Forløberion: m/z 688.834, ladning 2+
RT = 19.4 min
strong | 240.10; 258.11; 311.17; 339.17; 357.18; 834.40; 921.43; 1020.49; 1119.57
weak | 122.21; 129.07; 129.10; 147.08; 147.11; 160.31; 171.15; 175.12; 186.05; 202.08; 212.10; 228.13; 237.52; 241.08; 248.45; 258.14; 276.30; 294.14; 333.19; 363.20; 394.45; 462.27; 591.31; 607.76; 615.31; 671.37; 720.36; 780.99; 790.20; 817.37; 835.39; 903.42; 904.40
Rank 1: EQVVSNEEVSTR
Probability: 0.99
Molecular formula: C55H93N17O24 | Theoretical neutral mass: 1375.6579 Da | Backbone bonds with an ion: 9 of 11 | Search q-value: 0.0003 | Precursor neutral mass: 1375.653 Da
Peak labels: [(175.12, "y1"), (202.08, "internal SN"), (228.13, "internal QV"), (240.10, "b2-H2O"), (241.08, "b2-NH3"), (258.11, "b2"), (339.17, "b3-H2O"), (357.18, "b3"), (363.20, "y3"), (462.27, "y4"), (591.31, "y5"), (615.31, "y11-H2O^2+"), (720.36, "y6"), (817.37, "y7-NH3"), (834.40, "y7"), (903.42, "y8-H2O"), (904.40, "y8-NH3"), (921.43, "y8"), (1020.49, "y9"), (1119.57, "y10")]

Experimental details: The digesting enzyme was trypsin. MS2 spectra: HCD, acquired on Q Exactive HF.